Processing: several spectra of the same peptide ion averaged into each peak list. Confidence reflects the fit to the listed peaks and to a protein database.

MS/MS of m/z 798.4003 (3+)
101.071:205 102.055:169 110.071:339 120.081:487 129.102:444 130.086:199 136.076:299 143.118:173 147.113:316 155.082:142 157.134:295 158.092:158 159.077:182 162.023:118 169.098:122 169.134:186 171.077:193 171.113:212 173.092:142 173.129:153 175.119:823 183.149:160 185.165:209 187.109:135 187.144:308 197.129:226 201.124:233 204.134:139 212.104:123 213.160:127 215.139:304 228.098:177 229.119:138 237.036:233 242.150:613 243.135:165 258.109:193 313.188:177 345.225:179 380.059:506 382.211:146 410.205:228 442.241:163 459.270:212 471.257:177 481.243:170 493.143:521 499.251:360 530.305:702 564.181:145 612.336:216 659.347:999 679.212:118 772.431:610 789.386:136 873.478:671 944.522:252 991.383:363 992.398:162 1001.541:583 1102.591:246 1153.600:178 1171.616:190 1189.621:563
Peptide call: AGLADAIC[Hex]DLVSTGATLEANGLR [99%]
Source protein: ATP phosphoribosyltransferase (hisG, P60757)
Location: 161-183
Taxon: Escherichia coli
Labelled peaks:
a(2) 101.071
imm E 102.055
GL-CO internal 143.118
AT-H2O internal 155.082
y(1)-NH3 158.092
TG internal 159.077
VS-H2O internal 169.098
GL internal 171.113
AT internal 173.092
y(1) 175.119
LV-CO internal 185.165
VS internal 187.109
TL-CO internal 187.144
TL-H2O internal 197.129
DL-CO internal 201.124
LV internal 213.160
TL internal 215.139
DL internal 229.119
b(3) 242.150
LE internal 243.135
ADA internal 258.109
b(4) 313.188
y(3) 345.225
b(5)-H2O 410.205
y(4)-NH3 442.241
y(4) 459.270
a(6) 471.257
b(6)-H2O 481.243
b(6) 499.251
y(5) 530.305
b(7) 612.336
y(6) 659.347
y(7) 772.431
y(8) 873.478
y(9) 944.522
y(10) 1001.541
y(11) 1102.591
y(12)-H2O 1171.616
y(12) 1189.621

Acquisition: The sample was sourced from Escherichia coli. Fragmentation | HCD.